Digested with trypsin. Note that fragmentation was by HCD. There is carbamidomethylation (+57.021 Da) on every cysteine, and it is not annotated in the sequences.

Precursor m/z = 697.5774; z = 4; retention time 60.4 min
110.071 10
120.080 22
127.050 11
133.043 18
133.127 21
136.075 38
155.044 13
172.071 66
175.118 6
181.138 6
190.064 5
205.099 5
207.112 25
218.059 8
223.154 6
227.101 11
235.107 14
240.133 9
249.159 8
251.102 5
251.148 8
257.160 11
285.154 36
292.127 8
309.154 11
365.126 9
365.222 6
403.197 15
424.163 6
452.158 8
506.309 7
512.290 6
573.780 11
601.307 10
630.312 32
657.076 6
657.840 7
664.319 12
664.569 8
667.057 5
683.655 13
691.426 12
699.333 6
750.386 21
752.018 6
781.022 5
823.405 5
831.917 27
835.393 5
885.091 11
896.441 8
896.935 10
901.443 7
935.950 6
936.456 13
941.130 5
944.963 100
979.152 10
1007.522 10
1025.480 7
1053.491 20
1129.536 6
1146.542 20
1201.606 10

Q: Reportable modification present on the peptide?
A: Nope.

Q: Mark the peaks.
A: 175.118: y1 +R, 506.309: y4 +FIA, 691.426: y6 +GK, 1007.522: y9 +NSD, 1201.606: y11 +GH, 601.307: y11^2+, 657.840: y12^2+ +L, 750.386: y14^2+ +GQ, 831.917: y15^2+ +Y, 896.441: y16^2+ +E, 944.963: y17^2+ +P, 630.312: y17^3+, 683.655: y18^3+ +C, 1053.491: y19^2+ +G, 172.071: b2 +GN, 285.154: b3 +L, 823.405: y15-NH3^2+, 936.456: y17-NH3^2+, 155.044: b2-NH3, 257.160: a3, 190.064: int(GC-CO), 207.112: int(SF-CO), 218.059: int(GC), 227.101: int(PE), 235.107: int(SF), 251.102: int(YS), 292.127: int(SFG), 365.126: int(FGC), 452.158: int(SFGC), 110.071: H immonium, 120.080: F immonium, 133.043: C(cam) immonium, 136.075: Y immonium, 896.935: y16^2+ M+1

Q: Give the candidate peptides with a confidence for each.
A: GNLYSFGCPEYGQLGHNSDGKFIAR
Estimated probability: 99%